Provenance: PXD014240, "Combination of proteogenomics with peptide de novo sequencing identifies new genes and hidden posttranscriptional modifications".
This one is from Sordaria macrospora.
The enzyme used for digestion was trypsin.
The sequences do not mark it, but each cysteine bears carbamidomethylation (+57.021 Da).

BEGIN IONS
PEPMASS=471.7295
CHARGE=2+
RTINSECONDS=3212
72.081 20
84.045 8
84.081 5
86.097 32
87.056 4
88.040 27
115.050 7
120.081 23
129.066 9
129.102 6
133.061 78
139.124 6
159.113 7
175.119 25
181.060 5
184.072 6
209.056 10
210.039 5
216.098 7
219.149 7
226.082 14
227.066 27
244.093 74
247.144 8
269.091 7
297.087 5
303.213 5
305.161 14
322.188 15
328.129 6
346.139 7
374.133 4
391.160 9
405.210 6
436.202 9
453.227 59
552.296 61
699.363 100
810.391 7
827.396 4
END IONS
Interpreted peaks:
m/z 699.363: y5
m/z 244.093: b2
m/z 552.296: y4
m/z 453.227: y3
m/z 88.040: a1
m/z 227.066: b2-NH3
m/z 175.119: y1
m/z 120.081: Imm-F
m/z 72.081: Imm-V
m/z 322.188: y2
m/z 226.082: b2-H2O
m/z 305.161: y2-NH3
m/z 391.160: b3
m/z 436.202: y3-NH3
m/z 84.045: Imm-Q-NH3
m/z 247.144: internal-FV
m/z 219.149: internal-FV-CO
m/z 810.391: y6-NH3
m/z 216.098: a2
m/z 374.133: b3-NH3
ID: DQFVMFR
Confidence: very strong
Other contenders: none
Modified residues: none; Molecular formula: C43H63N11O11S; Mass error: +1.6 ppm; Matched intensity: 70%; Bond coverage: 5 of 6; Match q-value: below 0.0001; Protein match: Eukaryotic translation initiation factor 3 subunit B (PRT1, A0A8S9A3D2); Taxon: Sordaria macrospora; Neutral mass: 941.444 Da